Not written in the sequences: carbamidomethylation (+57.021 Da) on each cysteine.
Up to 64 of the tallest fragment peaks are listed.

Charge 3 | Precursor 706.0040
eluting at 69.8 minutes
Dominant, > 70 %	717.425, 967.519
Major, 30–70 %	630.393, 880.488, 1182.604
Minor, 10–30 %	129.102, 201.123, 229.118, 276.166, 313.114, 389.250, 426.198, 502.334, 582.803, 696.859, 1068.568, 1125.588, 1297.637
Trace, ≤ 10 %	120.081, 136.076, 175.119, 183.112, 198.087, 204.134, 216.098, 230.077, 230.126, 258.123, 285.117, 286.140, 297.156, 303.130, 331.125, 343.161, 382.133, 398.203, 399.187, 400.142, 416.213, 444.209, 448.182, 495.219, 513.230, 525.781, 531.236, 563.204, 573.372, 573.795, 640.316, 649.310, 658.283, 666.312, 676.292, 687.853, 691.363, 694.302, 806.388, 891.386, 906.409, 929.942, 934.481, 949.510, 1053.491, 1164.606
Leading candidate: AWVDRYDFEKDGVTTEGK 90%
Modifications: none | Molecular formula: C94H138N24O32 | Theoretical neutral mass: 2114.9909 Da | Error: -0.3 ppm | Matched intensity: 9%
Annotation: imm. F at 120.08; y1-H2O at 129.10; imm. Y at 136.08; y2 at 204.13; a2 at 230.13; b2 at 258.12; y4-H2O at 416.21; y7 at 691.36; y8 at 806.39; b7 at 906.41; y16^2+ at 929.94; y9 at 934.48
Looks chimeric with: LDGGTSYSGAIITR, 2+, precursor 705.87. Ions: y1 at 175.12; b2 at 229.12; y2 at 276.17; b3 at 286.14; b4 at 343.16; y3 at 389.25; b5 at 444.21; y4 at 502.33; b6 at 531.24; y5 at 573.37; y6 at 630.39; b7 at 694.30; y7 at 717.43; y8 at 880.49; y9 at 967.52; y10 at 1068.57; y11 at 1125.59; y12 at 1182.60; y13 at 1297.64

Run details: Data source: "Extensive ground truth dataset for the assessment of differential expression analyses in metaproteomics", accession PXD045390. The protease here was trypsin. Instrument: Orbitrap Exploris 480 (fragmentation by HCD).